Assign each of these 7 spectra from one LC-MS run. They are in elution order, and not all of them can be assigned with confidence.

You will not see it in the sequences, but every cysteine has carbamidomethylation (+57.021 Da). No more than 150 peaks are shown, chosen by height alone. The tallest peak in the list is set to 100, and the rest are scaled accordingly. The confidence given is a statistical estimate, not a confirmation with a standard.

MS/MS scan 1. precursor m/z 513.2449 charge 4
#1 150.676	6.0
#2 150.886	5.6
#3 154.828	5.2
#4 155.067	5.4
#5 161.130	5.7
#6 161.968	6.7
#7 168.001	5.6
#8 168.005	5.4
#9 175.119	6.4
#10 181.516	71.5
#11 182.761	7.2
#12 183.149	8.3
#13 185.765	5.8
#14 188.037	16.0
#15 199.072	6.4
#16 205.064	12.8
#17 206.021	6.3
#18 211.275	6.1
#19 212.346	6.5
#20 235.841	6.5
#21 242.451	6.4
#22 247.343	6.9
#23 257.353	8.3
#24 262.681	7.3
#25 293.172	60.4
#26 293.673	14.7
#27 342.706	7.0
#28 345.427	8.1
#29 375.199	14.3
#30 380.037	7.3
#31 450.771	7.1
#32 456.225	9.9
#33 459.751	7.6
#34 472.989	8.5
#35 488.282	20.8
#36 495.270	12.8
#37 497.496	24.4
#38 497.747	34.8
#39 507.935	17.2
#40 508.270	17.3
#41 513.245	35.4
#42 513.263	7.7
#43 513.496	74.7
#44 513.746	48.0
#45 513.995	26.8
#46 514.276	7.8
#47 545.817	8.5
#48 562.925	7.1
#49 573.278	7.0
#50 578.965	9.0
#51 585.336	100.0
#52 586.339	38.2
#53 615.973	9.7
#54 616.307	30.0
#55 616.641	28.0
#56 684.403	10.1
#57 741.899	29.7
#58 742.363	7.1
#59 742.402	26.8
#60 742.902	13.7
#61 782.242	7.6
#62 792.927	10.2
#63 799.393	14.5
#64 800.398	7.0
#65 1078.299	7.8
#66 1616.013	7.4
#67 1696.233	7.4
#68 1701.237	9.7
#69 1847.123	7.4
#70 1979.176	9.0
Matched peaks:
585.336: y5
513.496: parent^4 isotope
293.172: y5^2
513.746: parent^4 2nd isotope
586.339: y5 isotope
513.245: parent^4
741.899: y14^2
513.995: parent^4 3rd isotope
742.402: y14^2 isotope
488.282: y4
293.673: y5^2 isotope
375.199: y3
742.902: y14^2 2nd isotope
205.064: b2
684.403: y6
615.973: y17^3
342.706: y6^2
175.119: y1
Best hit: GM(ox)DM(ox)TPGGKDESKVPLAER - fairly high, 90%
Calculated monoisotopic mass: 2048.9507 Da
Share of listed intensity explained: 49%
Observed mass: 2048.950 Da

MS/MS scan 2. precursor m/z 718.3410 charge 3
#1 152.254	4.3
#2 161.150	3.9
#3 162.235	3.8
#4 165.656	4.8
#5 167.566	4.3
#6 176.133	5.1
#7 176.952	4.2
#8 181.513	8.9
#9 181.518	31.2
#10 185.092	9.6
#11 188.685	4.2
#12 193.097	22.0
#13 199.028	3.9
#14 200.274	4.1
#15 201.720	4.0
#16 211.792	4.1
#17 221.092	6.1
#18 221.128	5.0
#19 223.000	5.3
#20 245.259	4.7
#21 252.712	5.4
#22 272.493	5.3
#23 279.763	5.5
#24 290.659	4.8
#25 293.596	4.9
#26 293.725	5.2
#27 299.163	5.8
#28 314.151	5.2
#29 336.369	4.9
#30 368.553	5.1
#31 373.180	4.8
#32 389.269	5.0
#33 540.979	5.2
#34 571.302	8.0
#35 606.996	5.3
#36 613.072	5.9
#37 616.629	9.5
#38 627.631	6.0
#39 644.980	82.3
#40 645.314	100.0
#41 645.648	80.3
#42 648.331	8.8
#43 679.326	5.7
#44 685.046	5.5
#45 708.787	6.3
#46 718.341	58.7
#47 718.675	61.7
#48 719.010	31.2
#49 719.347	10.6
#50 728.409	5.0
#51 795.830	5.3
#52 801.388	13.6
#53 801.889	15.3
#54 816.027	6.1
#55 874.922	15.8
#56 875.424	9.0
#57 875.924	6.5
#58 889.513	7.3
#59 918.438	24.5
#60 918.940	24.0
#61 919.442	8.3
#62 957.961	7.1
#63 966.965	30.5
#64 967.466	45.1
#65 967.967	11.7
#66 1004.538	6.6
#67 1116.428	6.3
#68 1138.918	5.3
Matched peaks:
645.314: y17^3 isotope
644.980: y17^3
645.648: y17^3 2nd isotope
718.675: parent^3 isotope
718.341: parent^3
967.466: y17^2 isotope
719.010: parent^3 2nd isotope
966.965: y17^2
918.438: y16^2
918.940: y16^2 isotope
193.097: a2
874.922: y15^2
801.889: y14^2 isotope
801.388: y14^2
967.967: y17^2 2nd isotope
719.347: parent^3 3rd isotope
875.424: y15^2 isotope
648.331: y6
919.442: y16^2 2nd isotope
571.302: y10^2
889.513: y8
957.961: y17-H2O^2
1004.538: y9
875.924: y15^2 2nd isotope
221.092: b2
Best hit: GYPSFACTQHDKLALSSDR - fairly high, 90%
Calculated monoisotopic mass: 2152.0008 Da
Share of listed intensity explained: 73%
From protein: Uncharacterized protein (CHLRE_08g372350v5, A8JEU9)
Protein positions: 2-20
Species: Chlamydomonas reinhardtii
Observed mass: 2152.001 Da

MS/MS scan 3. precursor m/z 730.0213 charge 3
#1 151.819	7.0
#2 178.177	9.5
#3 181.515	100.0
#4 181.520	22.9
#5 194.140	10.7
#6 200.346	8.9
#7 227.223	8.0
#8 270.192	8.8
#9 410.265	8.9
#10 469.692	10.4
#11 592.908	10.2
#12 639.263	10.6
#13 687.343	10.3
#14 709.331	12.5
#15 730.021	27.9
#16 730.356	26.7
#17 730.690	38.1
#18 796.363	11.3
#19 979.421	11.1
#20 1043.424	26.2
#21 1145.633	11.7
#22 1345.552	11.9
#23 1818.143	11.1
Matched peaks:
730.690: parent^3 2nd isotope
730.021: parent^3
730.356: parent^3 isotope
1043.424: y9
709.331: y6
1145.633: b10
796.363: y7
979.421: y9-CH4SO
469.692: y8-H2O^2
Best hit: LSQLQHPELVSCSM(ox)QTSAR - low, 60%
Observed mass: 2187.042 Da

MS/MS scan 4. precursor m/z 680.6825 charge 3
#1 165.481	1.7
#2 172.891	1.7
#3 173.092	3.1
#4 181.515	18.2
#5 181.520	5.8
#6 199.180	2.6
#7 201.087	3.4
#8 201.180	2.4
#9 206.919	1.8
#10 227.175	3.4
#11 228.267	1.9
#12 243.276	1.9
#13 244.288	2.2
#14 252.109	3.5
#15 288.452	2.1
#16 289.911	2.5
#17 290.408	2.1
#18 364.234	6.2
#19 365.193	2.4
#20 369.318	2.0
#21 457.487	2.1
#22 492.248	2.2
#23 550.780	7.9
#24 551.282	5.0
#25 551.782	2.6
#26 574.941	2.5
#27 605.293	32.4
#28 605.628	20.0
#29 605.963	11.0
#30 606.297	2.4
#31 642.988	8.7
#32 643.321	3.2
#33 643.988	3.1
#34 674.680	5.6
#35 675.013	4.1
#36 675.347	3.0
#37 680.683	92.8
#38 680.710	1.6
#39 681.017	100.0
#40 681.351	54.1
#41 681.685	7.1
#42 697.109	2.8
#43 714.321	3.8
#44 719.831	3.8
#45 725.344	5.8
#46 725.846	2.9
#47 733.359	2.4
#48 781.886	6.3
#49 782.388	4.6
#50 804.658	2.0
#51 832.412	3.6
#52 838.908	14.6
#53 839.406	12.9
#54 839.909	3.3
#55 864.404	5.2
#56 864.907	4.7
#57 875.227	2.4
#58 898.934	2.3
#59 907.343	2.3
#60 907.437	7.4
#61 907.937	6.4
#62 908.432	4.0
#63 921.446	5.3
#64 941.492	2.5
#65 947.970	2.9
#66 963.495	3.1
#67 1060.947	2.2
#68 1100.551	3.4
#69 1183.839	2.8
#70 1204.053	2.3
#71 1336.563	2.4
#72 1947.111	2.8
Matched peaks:
681.017: parent^3 isotope
680.683: parent^3
681.351: parent^3 2nd isotope
605.293: y15^3
605.628: y15^3 isotope
838.908: y14^2
839.406: y14^2 isotope
605.963: y15^3 2nd isotope
642.988: y16^3
550.780: y9^2
907.437: y15^2
681.685: parent^3 3rd isotope
907.937: y15^2 isotope
781.886: y13^2
364.234: b3
725.344: y12^2
674.680: parent-H2O^3
551.282: y9^2 isotope
782.388: y13^2 isotope
675.013: parent-H2O^3 isotope
908.432: y15^2 2nd isotope
832.412: b14^2
1100.551: y9
227.175: b2
839.909: y14^2 2nd isotope
643.321: y16^3 isotope
963.495: y8
675.347: parent-H2O^3 2nd isotope
725.846: y12^2 isotope
199.180: a2
551.782: y9^2 2nd isotope
606.297: y15^3 3rd isotope
365.193: int LHN
492.248: y4
Best hit: LLHNLSFDHSLRDDMVK - high, 99%
Calculated monoisotopic mass: 2039.0258 Da
Share of listed intensity explained: 79%
From protein: Kinesin associated protein (KAP, Q5G8B9)
Protein positions: 441-457
Species: Chlamydomonas reinhardtii
Observed mass: 2039.026 Da

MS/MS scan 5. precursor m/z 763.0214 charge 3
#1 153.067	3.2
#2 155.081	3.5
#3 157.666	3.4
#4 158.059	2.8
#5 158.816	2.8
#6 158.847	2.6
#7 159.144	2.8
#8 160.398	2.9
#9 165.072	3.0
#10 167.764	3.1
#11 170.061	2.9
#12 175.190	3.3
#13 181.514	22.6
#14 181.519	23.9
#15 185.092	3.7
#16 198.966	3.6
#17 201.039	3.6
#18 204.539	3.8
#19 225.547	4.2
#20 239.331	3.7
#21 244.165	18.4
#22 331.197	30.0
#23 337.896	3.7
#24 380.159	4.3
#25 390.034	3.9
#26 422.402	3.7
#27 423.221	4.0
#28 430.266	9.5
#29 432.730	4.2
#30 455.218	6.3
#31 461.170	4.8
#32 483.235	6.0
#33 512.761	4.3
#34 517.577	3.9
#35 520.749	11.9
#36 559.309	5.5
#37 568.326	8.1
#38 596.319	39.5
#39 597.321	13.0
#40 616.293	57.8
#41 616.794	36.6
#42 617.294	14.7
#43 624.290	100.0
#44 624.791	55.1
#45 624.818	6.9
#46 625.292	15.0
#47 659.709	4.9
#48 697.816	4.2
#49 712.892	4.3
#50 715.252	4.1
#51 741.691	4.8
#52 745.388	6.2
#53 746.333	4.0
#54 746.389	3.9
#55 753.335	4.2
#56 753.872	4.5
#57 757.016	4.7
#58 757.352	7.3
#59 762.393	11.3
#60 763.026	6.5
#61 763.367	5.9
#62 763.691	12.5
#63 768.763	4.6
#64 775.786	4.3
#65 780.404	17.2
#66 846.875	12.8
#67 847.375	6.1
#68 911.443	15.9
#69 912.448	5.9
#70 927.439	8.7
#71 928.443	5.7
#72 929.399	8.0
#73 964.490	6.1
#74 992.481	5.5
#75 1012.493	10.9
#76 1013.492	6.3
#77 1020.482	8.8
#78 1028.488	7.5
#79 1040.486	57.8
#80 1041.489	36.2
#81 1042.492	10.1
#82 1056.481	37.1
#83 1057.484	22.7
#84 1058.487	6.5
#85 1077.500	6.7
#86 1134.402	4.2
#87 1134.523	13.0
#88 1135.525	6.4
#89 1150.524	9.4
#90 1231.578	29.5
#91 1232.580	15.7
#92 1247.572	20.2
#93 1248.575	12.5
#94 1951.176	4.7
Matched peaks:
616.293: y12^2
596.319: b4
1056.481: b8
616.794: y12^2 isotope
331.197: y3
1231.578: y12
1057.484: b8 isotope
244.165: y2
780.404: b6
1232.580: y12 isotope
617.294: y12^2 2nd isotope
1134.523: y11
597.321: b4 isotope
430.266: y4
1020.482: y9
927.439: b7
568.326: a4
929.399: b16^2
1028.488: a8
757.352: parent-NH3^3
1077.500: y10
763.026: parent^3
1058.487: b8 2nd isotope
1135.525: y11 isotope
455.218: b7-H2O^2
745.388: y6
483.235: b3
928.443: b7 isotope
559.309: y5
992.481: b8-CH4SO
461.170: int PSM(ox)E
741.691: parent-CH4SO^3
757.016: parent-H2O^3
746.389: y6 isotope
185.092: int PS
155.081: int PG
Best hit: YRYLPSM(ox)EPGGGSMWEVSPK - fairly high, 85%; or YRYLPSMEP(ox)GGGSMWEVSPK - very low, 5%
The site of the modification is ambiguous.
Calculated monoisotopic mass: 2286.0449 Da
Share of listed intensity explained: 45%
From protein: Uncharacterized protein (CHLRE_08g375050v5, A8IZF3)
Protein positions: 160-179
Species: Chlamydomonas reinhardtii
Observed mass: 2286.042 Da

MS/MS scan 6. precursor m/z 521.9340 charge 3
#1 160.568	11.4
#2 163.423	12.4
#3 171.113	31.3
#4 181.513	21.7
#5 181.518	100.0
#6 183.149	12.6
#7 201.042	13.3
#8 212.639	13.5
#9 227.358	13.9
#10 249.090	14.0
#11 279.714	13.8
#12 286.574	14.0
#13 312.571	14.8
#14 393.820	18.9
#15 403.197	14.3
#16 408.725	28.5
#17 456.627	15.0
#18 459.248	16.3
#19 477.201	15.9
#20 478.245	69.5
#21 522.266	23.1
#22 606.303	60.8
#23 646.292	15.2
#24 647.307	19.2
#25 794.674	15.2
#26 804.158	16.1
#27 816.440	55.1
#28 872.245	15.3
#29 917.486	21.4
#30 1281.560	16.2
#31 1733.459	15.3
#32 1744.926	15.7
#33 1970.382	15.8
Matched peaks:
478.245: y4
606.303: y5
816.440: y7
171.113: b2
408.725: y7^2
917.486: y8
647.307: b6
459.248: y8^2
477.201: int TDIM(ox)
249.090: int M(ox)T
Best hit: GLTDIM(ox)TPLQTAMR - fairly high, 90%
Calculated monoisotopic mass: 1562.7796 Da
Share of listed intensity explained: 43%
From protein: VWFA domain-containing protein (CHLRE_08g364300v5, A0A2K3DGS4)
Protein positions: 402-415
Species: Chlamydomonas reinhardtii
Observed mass: 1562.780 Da

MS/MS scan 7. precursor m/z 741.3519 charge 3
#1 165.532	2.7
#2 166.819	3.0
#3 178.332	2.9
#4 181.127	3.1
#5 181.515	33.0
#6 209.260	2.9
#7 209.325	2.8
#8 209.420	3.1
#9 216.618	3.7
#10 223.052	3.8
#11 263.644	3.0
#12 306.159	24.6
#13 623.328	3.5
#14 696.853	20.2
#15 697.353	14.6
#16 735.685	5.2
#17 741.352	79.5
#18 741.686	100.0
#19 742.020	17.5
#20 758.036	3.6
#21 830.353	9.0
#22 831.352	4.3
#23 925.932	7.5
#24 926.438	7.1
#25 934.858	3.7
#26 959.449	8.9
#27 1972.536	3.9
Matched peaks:
741.686: parent^3 isotope
741.352: parent^3
306.159: y2
696.853: y11^2
742.020: parent^3 2nd isotope
697.353: y11^2 isotope
830.353: b8
925.932: y15^2
926.438: y15^2 isotope
735.685: parent-NH3^3
831.352: b8 isotope
Best hit: AGDKDIDDIRTLMEEVDMR - low, 60%
Observed mass: 2221.034 Da

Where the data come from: This one is from Chlamydomonas reinhardtii. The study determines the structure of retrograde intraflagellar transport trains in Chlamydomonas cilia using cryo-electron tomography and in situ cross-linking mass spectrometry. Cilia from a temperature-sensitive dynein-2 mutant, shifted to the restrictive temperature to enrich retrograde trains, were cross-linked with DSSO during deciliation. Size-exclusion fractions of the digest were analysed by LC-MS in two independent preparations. Conditions of this sample: strain: CC-4422 (dhc1b-3, mt+); genotype: dhc1b-3 temperature-sensitive dynein-2 heavy chain mutant; material: cilia; treatment: 34 °C for 10 hours, in situ DSSO cross-linking; medium: Tris-acetate-phosphate (TAP); extract: DSSO cross-linked peptides, size exclusion chromatography fraction; fraction: SEC C4. Digestion of the proteins employed trypsin. The instrument was Orbitrap Eclipse.